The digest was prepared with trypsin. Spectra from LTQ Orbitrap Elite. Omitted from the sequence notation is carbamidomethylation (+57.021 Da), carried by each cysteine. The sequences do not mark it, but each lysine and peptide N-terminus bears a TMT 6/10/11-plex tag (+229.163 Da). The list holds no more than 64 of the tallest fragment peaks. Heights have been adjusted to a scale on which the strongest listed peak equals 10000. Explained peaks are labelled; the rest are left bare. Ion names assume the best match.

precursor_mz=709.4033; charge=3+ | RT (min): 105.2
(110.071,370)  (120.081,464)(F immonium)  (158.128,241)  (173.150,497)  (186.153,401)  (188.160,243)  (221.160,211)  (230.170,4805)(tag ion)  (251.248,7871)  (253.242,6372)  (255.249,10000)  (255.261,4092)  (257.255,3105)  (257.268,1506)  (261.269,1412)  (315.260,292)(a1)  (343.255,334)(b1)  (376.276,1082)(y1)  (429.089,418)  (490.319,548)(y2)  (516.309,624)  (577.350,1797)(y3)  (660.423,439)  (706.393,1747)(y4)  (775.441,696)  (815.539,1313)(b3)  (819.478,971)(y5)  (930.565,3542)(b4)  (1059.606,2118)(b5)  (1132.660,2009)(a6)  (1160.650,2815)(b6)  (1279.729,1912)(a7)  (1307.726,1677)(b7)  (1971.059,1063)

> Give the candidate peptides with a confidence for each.
* LKDDETFIESNK, 0.99